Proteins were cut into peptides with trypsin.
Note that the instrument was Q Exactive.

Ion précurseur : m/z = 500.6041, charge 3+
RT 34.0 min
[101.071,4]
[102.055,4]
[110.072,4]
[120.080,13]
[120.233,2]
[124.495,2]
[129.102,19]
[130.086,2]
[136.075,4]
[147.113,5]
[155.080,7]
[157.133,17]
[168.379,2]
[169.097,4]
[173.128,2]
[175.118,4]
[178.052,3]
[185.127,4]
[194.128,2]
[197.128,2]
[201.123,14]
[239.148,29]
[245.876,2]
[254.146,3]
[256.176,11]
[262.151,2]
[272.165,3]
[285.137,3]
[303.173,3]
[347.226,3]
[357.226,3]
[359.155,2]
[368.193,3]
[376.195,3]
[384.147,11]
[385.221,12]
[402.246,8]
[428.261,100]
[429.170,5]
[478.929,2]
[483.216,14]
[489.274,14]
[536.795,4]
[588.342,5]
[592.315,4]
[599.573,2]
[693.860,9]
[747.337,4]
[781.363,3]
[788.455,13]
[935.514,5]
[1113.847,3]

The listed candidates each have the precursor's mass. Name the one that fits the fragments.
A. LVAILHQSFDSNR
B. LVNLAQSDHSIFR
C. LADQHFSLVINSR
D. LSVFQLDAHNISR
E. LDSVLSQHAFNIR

LADQHFSLVINSR, choice C. Series b and y, matched ions: 3 for A, 2 for B, 10 for C, 5 for D and 3 for E.

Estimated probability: 0.99
What each peak is: Imm-Q (101.07) | Imm-H (110.07) | Imm-F (120.08) | a2 (157.13) | y1 (175.12) | b2 (185.13) | y2 (262.15) | y3 (376.20) | y4 (489.27) | y9(2+) (536.80) | y5 (588.34) | y10-NH3(2+) (592.32) | y12(2+) (693.86) | b7-H2O (781.36) | y7 (788.46) | y8 (935.51)